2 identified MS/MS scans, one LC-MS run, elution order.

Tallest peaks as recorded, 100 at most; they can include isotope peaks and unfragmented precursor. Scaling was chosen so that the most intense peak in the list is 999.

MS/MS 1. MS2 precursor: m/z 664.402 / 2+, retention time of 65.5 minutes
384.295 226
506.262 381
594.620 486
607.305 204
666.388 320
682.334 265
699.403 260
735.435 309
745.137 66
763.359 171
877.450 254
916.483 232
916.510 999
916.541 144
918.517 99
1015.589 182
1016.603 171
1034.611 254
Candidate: ALKVPVITPDFK (90%)
Source protein: UPF0246 protein Fjoh_4905 (Fjoh_4905, A5FA67) | Protein positions: 181-192 | Measured neutral mass: 1326.789 Da
What each peak is:
  506.262 y4
  607.305 y5
  916.510 y8
  1015.589 y9
  1034.611 b10

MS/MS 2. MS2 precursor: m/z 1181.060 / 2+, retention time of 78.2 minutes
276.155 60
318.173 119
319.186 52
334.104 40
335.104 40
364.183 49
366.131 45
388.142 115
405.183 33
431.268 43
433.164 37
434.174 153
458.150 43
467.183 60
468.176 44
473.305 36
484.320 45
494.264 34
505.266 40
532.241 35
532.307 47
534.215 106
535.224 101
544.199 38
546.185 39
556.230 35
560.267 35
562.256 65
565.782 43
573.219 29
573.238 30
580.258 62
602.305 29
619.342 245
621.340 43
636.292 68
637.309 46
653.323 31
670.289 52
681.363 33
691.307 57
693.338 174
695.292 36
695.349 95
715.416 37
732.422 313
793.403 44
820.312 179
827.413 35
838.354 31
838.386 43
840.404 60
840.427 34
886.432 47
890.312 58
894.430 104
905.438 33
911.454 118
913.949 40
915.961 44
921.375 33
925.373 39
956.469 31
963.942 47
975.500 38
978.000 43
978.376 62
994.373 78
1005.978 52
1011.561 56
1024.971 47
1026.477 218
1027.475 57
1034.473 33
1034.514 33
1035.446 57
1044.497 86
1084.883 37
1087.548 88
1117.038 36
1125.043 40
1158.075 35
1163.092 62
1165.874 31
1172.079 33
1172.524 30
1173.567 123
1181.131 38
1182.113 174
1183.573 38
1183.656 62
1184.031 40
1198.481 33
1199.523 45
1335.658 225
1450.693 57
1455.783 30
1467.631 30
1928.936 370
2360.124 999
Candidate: TSYDIIFADPPYGLDQAAFEK (90%)
Source protein: 16S rRNA (Guanine(966)-N(2))-methyltransferase RsmD (SAMN05444388_11417, A0A1M5UJ91) | Protein positions: 109-129 | Measured neutral mass: 2360.105 Da
What each peak is:
  276.155 y2
  494.264 y4
  1335.658 y12
  1450.693 y13
  467.183 b4
  580.258 b5
  693.338 b6
  840.404 b7
  911.454 b8
  1026.477 b9
  562.256 b5-H2O
  1172.079 precursor-H2O 2+
  1027.475 b9 isotope

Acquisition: The sample is from Flavobacterium johnsoniae. Conditions of this sample: medium: CYE medium. The proteins were cleaved with trypsin. The instrument in this experiment was timsTOF Pro.